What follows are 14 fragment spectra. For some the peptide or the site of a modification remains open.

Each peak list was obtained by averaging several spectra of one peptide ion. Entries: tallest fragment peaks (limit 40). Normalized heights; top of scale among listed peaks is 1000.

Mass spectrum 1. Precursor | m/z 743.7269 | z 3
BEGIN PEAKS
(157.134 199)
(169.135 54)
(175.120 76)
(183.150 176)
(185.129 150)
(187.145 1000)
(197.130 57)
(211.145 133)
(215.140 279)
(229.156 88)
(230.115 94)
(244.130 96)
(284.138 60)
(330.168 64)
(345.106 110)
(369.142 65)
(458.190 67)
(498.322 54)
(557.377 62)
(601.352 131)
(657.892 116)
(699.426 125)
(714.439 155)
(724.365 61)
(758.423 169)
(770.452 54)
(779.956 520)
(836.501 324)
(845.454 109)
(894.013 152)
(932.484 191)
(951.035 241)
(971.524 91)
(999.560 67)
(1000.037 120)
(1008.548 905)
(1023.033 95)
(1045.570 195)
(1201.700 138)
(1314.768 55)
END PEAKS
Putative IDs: {"ALADLANRYVDEQAPWVVAK": "60%", "anything else": "40%"}
Marked peaks: {"y6": 699.426, "y7": 770.452, "y18 2+": 1023.033, "b2": 185.129, "b9-NH3": 971.524, "a2": 157.134}

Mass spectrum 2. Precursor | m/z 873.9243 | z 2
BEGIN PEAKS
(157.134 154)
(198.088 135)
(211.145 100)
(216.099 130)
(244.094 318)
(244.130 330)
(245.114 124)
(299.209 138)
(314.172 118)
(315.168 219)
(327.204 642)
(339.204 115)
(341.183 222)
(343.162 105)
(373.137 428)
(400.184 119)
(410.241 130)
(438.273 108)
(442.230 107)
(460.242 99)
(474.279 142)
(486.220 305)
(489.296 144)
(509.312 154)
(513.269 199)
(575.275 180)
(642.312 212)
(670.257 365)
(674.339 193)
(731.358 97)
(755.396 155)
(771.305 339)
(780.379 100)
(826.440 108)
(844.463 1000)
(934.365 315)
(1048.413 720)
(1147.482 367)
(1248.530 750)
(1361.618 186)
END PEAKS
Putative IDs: {"ALAAITVNYTPCGHC(cam)R": "60%", "anything else": "40%"}
Marked peaks: {"b4": 327.204, "a2": 157.134, "a4": 299.209}

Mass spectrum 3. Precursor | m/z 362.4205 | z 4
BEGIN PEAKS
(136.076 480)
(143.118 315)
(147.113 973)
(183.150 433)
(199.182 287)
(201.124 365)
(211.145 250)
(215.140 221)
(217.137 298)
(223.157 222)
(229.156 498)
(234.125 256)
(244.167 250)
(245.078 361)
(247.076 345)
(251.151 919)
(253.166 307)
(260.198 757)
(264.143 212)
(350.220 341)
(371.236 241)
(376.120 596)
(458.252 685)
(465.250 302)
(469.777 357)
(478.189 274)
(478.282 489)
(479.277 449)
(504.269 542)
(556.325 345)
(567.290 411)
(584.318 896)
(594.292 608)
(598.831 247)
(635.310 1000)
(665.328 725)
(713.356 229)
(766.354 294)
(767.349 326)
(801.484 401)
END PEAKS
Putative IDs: {"LHVDEAM(ox)MDEIK": "90%", "LHVDEAMM(ox)DEIK": "10%"}
Too few site-determining ions to place the modification firmly.
Molecular formula: C60H99N15O22S2
Protein's organism: Escherichia coli
Marked peaks, taking the likeliest candidate: {"y1": 147.113, "y2": 260.198, "y4": 504.269, "y5": 635.310, "b2": 251.151, "b3": 350.220, "b4": 465.250, "b5": 594.292, "b6": 665.328, "y3-H2O": 371.236, "a2": 223.157, "internal-MDE": 376.120}

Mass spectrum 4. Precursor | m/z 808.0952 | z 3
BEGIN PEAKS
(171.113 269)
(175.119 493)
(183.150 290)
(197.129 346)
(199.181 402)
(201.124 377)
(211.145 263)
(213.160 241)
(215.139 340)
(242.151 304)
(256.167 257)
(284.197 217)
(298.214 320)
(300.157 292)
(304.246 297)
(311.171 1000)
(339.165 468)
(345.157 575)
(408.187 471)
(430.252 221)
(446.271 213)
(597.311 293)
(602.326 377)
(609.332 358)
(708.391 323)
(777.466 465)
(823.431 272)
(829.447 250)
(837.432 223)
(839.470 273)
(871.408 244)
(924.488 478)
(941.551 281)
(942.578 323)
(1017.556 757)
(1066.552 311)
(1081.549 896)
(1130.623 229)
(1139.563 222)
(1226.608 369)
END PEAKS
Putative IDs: {"EILEQ(deam)LLTALASSQTDVYTVAR": "90%"}
Molecular formula: C106H176N26O38
Protein's organism: Escherichia coli
Marked peaks: {"y1": 175.119, "y4": 446.271, "y5": 609.332, "y6": 708.391, "y7": 823.431, "y8": 924.488, "y10": 1139.563, "y11": 1226.608, "y16-H2O 2+": 839.470, "y20-H2O 2+": 1081.549, "a2": 215.139, "internal-ALA": 256.167}

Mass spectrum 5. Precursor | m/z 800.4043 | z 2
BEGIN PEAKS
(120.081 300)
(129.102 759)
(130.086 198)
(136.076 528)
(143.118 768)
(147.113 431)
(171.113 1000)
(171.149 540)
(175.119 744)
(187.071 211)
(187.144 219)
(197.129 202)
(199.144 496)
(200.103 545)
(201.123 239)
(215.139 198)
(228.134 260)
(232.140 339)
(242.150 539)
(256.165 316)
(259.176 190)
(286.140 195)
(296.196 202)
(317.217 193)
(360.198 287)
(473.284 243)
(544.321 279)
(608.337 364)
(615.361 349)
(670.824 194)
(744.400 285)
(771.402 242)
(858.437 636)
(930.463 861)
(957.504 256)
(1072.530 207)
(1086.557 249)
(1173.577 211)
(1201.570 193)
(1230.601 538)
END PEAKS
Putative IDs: {"GLAQGTDVSF(ox)GSFGLK": "99%"}
Molecular formula: C71H110N18O24
Protein's organism: Escherichia coli
Marked peaks: {"y1": 147.113, "y3": 317.217, "y6": 608.337, "y7": 771.402, "y8": 858.437, "y9": 957.504, "y10": 1072.530, "y11": 1173.577, "y12": 1230.601, "b2": 171.113, "b3": 242.150, "y1-H2O": 129.102, "y1-NH3": 130.086, "y13-H2O 2+": 670.824, "a2": 143.118, "internal-AQ": 200.103, "imm F": 120.081}

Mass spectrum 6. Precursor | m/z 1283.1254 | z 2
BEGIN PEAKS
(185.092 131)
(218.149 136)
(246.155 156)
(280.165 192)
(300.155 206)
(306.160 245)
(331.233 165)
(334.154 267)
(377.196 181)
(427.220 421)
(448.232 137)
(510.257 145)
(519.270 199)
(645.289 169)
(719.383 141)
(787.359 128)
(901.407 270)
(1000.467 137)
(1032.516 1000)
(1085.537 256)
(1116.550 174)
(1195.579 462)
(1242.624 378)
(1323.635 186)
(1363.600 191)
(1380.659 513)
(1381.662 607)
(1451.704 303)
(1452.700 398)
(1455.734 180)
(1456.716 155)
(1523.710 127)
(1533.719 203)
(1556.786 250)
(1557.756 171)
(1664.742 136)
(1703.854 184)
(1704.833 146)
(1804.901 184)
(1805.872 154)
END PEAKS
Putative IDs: {"FWPSLETF(deam)TNVTEFEYEILAK": "90%"}
Molecular formula: C123H173N23O37
Protein's organism: Escherichia coli
Marked peaks: {"y2": 218.149, "y3": 331.233, "y10": 1242.624, "y12": 1455.734, "y13": 1556.786, "y14": 1704.833, "y15": 1805.872, "y19 2+": 1116.550, "b2": 334.154, "b11": 1323.635, "a2": 306.160, "internal-PSLE": 427.220, "y12 M+1": 1456.716}

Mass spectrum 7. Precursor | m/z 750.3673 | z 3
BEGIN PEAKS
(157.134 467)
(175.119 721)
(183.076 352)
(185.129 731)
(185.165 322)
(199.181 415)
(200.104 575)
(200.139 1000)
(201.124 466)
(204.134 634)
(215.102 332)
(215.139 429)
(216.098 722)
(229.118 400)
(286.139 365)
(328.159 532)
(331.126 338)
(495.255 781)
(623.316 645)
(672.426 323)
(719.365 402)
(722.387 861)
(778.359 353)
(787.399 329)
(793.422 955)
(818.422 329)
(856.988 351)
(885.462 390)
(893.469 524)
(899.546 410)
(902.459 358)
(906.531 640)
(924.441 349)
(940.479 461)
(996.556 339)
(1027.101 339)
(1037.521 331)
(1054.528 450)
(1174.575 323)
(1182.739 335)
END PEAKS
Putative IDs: {"NTDFFGLVD(ox)GLNFAVQYQGK": "90%"}
Molecular formula: C103H149N25O32
Protein's organism: Escherichia coli
Marked peaks: {"y2": 204.134, "y4": 495.255, "y5": 623.316, "y6": 722.387, "y7": 793.422, "y8": 940.479, "y9": 1054.528, "b2": 216.098, "b3": 331.126, "y9-NH3": 1037.521, "y13-NH3 2+": 719.365}

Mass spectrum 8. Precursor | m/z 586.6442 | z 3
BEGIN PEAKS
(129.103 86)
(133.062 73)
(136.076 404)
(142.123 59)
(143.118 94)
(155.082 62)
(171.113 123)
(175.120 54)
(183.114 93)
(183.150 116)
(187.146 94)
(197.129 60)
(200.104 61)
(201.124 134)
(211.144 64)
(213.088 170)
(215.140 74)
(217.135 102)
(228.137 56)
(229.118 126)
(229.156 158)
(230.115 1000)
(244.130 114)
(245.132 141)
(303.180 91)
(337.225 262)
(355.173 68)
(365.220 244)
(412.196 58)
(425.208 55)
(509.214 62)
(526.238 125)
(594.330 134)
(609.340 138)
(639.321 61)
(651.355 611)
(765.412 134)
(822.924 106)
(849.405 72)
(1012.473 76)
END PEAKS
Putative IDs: {"LDLDPNRLFELEQR": "90%"}
Molecular formula: C77H124N22O25
Protein's organism: Escherichia coli
Marked peaks: {"y1": 175.120, "y2": 303.180, "y10 2+": 651.355, "y12 2+": 765.412, "y13 2+": 822.924, "b2": 229.118, "a2": 201.124}

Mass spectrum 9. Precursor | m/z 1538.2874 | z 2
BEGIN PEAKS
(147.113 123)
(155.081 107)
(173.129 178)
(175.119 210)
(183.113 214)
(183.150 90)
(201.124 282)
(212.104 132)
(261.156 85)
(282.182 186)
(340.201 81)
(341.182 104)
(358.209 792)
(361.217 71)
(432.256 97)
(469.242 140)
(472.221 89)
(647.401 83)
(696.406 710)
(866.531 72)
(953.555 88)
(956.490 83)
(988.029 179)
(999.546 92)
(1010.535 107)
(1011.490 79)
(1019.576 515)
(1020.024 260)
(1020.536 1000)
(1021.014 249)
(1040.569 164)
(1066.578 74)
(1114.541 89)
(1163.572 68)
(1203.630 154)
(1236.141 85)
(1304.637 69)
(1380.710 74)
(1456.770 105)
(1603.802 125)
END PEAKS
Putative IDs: {"VTVTGMGMVMRPITEP(ox)GVYSSGIPLQPNK": "55%", "VTVTGM(ox)GMVMRPITEPGVYSSGIPLQPNK": "20%", "VTVTGMGM(ox)VMRPITEPGVYSSGIPLQPNK": "5%", "VTVTGMGMVM(ox)RPITEPGVYSSGIPLQPNK": "5%"}
Too few site-determining ions to place the modification firmly.
Protein's organism: Escherichia coli
Marked peaks, taking the likeliest candidate: {"y1": 147.113, "y2": 261.156, "y3": 358.209, "y6": 696.406, "y10": 1040.569, "y11": 1203.630, "b2": 201.124, "b11": 1163.572, "b15": 1603.802, "y3-H2O": 340.201, "y3-NH3": 341.182, "y4-NH3": 469.242, "b2-H2O": 183.113, "b3-H2O": 282.182, "a2": 173.129, "internal-PN": 212.104}

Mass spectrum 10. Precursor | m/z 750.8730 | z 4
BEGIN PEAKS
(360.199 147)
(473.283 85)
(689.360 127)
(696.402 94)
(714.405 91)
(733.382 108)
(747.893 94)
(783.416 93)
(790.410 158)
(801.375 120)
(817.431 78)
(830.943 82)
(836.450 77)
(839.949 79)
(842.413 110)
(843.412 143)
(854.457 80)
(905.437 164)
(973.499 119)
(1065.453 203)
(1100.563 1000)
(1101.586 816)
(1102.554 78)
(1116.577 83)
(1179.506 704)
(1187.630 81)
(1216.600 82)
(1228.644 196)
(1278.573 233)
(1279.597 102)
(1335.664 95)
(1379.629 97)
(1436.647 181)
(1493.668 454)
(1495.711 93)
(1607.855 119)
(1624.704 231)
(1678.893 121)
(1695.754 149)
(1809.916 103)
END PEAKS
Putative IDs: {"C(cam)GLGLAIVHSIALAMGGTVNC(cam)DTSELGGAR": "90%"}
Molecular formula: C124H210N38O42S3
Protein's organism: Escherichia coli
Marked peaks: {"y4": 360.199, "y5": 473.283, "y7": 689.360, "y8": 790.410, "y9": 905.437, "y10": 1065.453, "y11": 1179.506, "y12": 1278.573, "y13": 1379.629, "y14": 1436.647, "y15": 1493.668, "y16": 1624.704, "y17": 1695.754, "y27 2+": 1335.664, "y12 M+1": 1279.597}

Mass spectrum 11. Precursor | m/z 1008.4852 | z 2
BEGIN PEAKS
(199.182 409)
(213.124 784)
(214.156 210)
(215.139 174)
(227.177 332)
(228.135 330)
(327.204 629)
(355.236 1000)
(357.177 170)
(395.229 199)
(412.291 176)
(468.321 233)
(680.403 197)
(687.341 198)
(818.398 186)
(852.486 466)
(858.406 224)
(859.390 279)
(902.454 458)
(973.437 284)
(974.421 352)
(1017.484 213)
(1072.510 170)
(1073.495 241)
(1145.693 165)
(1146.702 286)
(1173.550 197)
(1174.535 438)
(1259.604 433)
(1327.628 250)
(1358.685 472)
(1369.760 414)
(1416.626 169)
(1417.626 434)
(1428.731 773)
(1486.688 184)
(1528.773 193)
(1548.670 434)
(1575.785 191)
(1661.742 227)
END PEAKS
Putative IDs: {"LIQLMNETVDGDYQ(deam)TFK": "99%"}
Molecular formula: C89H138N20O31S
Protein's organism: Escherichia coli
Marked peaks: {"y3": 395.229, "y5": 687.341, "y7": 859.390, "y8": 974.421, "y9": 1073.495, "y10": 1174.535, "y12": 1417.626, "y13": 1548.670, "y14": 1661.742, "b2": 227.177, "b3": 355.236, "b4": 468.321, "a2": 199.182}

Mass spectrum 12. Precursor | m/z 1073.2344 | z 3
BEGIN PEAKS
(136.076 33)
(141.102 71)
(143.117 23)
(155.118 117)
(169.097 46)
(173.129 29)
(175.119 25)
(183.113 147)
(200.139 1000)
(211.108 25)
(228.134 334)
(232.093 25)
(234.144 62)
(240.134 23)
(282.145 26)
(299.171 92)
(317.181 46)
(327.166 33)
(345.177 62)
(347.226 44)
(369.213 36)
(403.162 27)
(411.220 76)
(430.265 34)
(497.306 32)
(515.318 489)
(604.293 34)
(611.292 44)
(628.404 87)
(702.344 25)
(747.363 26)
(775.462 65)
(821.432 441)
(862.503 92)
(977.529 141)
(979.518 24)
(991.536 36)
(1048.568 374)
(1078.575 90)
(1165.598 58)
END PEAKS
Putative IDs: {"TQRPSTC(cam)NTVETLLVNKNIADSFLPALSK": "90%"}
Molecular formula: C139H233N39O46S
Protein's organism: Escherichia coli
Marked peaks: {"y2": 234.144, "y3": 347.226, "y5": 515.318, "y6": 628.404, "y7": 775.462, "y8": 862.503, "y9": 977.529, "y10": 1048.568, "y5-H2O": 497.306, "internal-NIA": 299.171, "internal-PALS": 369.213}

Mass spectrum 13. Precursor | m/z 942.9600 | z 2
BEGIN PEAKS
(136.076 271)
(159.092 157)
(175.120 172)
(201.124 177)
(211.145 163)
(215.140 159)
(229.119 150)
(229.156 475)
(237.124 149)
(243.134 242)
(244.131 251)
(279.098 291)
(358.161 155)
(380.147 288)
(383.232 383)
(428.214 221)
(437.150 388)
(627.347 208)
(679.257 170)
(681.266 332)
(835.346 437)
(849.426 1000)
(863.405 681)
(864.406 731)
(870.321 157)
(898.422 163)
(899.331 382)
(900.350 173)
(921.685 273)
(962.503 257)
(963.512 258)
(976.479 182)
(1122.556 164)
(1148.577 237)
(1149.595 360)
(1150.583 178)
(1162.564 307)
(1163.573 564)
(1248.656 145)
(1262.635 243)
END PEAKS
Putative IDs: {"TYDLEV(ox)WIPAQNTYR": "90%"}
Molecular formula: C86H125N21O27
Protein's organism: Escherichia coli
Marked peaks: {"y1": 175.120, "y7": 849.426, "y8": 962.503, "b3": 380.147, "a2": 237.124, "internal-DLE": 358.161, "imm Y": 136.076, "imm W": 159.092, "y8 M+1": 963.512}

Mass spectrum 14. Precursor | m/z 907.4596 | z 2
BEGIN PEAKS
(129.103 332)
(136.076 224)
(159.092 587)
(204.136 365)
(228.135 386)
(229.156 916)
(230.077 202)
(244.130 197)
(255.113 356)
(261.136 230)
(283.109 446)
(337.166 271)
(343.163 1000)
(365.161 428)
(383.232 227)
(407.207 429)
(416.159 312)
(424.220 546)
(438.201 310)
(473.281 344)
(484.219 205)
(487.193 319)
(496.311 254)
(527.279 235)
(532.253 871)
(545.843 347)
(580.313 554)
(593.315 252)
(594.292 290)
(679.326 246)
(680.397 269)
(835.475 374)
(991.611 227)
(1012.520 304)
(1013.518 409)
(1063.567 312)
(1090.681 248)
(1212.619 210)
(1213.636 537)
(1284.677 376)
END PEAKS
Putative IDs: {"INDWAS(ox)IYGVVGVGYGK": "90%"}
Molecular formula: C84H124N20O25
Protein's organism: Escherichia coli
Marked peaks: {"y2": 204.136, "y4": 424.220, "y6": 580.313, "y9": 835.475, "b2": 228.135, "b3": 343.163, "y1-H2O": 129.103, "internal-NDW": 416.159, "internal-NDWA": 487.193, "imm Y": 136.076, "imm W": 159.092}

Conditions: The sample was obtained from Escherichia coli. The fragmentation method was HCD.